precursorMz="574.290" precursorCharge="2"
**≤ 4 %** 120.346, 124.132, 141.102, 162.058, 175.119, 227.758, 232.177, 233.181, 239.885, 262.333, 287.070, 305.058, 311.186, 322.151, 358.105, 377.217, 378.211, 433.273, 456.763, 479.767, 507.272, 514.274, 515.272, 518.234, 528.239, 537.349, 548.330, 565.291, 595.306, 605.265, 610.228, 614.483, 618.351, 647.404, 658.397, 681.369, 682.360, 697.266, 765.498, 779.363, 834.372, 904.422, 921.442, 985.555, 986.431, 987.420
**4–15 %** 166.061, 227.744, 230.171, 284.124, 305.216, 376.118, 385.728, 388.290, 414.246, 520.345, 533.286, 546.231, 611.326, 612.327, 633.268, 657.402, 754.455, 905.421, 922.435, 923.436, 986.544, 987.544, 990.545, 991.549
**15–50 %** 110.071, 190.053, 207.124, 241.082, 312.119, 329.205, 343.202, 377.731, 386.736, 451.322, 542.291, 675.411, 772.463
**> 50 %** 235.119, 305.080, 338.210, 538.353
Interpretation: [Acetyl]-M[Oxidation]DAPHSK[TMTpro] (confidence 0.99)
Modifications: acetylation on the N-terminus, oxidation on M1 and a TMTpro tag on K7
Molecular formula: C42[13C]7H79N11[15N]2O16S
Monoisotopic mass: 1146.5664 Da
Intensity explained: 66%
Bond coverage: 6 of 6
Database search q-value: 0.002
From protein: F-box only protein 6 (FBXO6, Q9NRD1)
Location: 1-7
Neutral mass: 1146.565 Da
Fragment matches:
ion	m/z
Imm-H	110.071
a1	162.058
b1	190.053
PH-CO internal	207.124
PH internal	235.119
b2-CH4SO	241.082
DAP internal	284.124
b2-H2O	287.070
b2	305.080
whole tag	305.216
b3-CH4SO	312.119
PHS internal	322.151
b3-H2O	358.105
b3	376.118
y4-H2O++	377.731
y4++	386.736
y1	451.322
y6++	479.767
y2-H2O	520.345
y2	538.353
parent-CH4SO++	542.291
b5-CH4SO	546.231
parent-H2O++	565.291
b5	610.228
b6-CH4SO	633.268
y3-H2O	657.402
y3	675.411
b6	697.266
y4-H2O	754.455
y4	772.463

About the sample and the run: The sample is from Homo sapiens. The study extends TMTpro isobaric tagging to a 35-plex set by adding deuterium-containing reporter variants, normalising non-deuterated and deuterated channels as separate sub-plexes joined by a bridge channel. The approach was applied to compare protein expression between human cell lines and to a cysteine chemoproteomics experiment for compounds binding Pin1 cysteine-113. Recorded for this sample: material: cells. Proteins were proteolysed with trypsin. Dissociation method: HCD.